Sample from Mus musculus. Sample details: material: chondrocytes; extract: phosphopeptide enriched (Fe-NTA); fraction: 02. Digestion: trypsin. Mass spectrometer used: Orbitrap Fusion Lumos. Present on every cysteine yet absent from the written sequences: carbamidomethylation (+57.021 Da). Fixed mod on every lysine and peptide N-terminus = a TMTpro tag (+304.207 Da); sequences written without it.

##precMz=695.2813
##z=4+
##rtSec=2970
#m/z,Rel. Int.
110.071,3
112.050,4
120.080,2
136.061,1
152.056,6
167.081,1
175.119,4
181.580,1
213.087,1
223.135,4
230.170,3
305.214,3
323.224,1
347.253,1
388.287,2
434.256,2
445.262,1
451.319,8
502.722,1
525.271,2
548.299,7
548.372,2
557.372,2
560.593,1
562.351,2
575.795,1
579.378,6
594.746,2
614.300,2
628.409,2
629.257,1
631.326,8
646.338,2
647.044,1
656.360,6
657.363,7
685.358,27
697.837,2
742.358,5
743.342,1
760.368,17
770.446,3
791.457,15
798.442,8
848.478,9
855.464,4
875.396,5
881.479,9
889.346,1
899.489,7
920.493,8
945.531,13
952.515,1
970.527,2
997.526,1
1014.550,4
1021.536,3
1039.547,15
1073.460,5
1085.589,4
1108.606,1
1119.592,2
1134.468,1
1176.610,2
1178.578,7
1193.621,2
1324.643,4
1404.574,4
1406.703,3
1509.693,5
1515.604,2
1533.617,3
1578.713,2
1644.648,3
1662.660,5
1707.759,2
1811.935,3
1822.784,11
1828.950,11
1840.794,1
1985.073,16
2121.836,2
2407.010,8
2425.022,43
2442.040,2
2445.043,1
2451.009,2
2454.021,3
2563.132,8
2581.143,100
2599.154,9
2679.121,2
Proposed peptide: RIACDEEFS[Phospho]DS[Phospho]EDEGEGGRR [99%]
Monoisotopic mass: 2777.0962 Da
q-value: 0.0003
Protein: Histone deacetylase 2 (Hdac2, P70288)
Residues: 414-433
Protein's organism: Mus musculus
Observed mass: 2777.096 Da
Fragment matches: 175.119: y1; 445.262: y4; 223.135: y4++; 631.326: y6; 760.368: y7; 875.396: y8; 502.722: y9++; 323.224: b3++; 920.493: b5; 525.271: b6++; 1178.578: b7; 614.300: y6-NH3; 742.358: y7-H2O; 743.342: y7-NH3; 1073.460: y10-H3PO4; 594.746: y11-H3PO4++; 557.372: b2-NH3; 628.409: b3-NH3; 697.837: b9-H3PO4++; 1509.693: b10-H3PO4; 120.080: F immonium; 305.214: tag ion